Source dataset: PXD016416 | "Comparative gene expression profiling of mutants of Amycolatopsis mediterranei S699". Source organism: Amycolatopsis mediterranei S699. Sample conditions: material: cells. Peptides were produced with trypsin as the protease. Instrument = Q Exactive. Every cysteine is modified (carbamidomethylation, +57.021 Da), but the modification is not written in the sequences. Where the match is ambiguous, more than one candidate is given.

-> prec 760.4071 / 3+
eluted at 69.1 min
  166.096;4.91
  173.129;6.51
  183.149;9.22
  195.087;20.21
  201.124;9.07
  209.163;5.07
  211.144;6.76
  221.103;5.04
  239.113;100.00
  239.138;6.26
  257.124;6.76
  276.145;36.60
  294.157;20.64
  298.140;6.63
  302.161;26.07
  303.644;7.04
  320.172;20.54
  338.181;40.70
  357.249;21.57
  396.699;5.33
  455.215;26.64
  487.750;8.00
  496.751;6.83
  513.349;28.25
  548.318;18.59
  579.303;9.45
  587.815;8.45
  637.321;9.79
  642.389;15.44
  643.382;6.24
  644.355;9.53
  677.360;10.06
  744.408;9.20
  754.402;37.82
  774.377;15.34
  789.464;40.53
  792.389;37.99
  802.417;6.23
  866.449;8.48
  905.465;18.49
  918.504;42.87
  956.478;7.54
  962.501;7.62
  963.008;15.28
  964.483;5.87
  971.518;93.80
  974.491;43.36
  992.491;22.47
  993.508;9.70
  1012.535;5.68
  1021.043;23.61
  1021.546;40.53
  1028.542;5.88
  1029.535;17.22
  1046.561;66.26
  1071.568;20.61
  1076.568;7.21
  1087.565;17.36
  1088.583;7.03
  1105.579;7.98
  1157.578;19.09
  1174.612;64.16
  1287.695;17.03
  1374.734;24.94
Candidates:
- HTVPLEDLSIQQEFERPLK (firm)
Elemental formula: C102H163N27O32
Monoisotopic mass: 2278.1957 Da
Mass error: +1.6 ppm
Backbone bonds with an ion: 15 of 18
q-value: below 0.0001
Species: Amycolatopsis mediterranei
Order taken from the database: P4-L5, P17-K19
Assignments: TV-CO internal = 173.129; PL-CO internal = 183.149; TV internal = 201.124; PL internal = 211.144; b2-H2O+ = 221.103; b2+ = 239.113; QQ internal = 257.124; b3-H2O+ = 320.172; b3+ = 338.181; y3+ = 357.249; b7++ = 396.699; PLED internal = 455.215; b9-H2O++ = 487.750; b9++ = 496.751; y4+ = 513.349; b5+ = 548.318; y9-NH3++ = 579.303; y9++ = 587.815; y5+ = 642.389; y10++ = 644.355; b6+ = 677.360; y12++ = 744.408; p-H2O+++ = 754.402; b7-H2O+ = 774.377; y6+ = 789.464; b7+ = 792.389; y14++ = 866.449; b8+ = 905.465; y7+ = 918.504; y16-H2O++ = 962.501; y16-NH3++ = 963.008; y16++ = 971.518; b9-H2O+ = 974.491; b9+ = 992.491; y17-NH3++ = 1012.535; y17++ = 1021.043; y17++ M+1 = 1021.546; y8-H2O+ = 1028.542; y8-NH3+ = 1029.535; y8+ = 1046.561; y18++ = 1071.568; b10-H2O+ = 1087.565; b10+ = 1105.579; y9-NH3+ = 1157.578; y9+ = 1174.612; y10+ = 1287.695; y11+ = 1374.734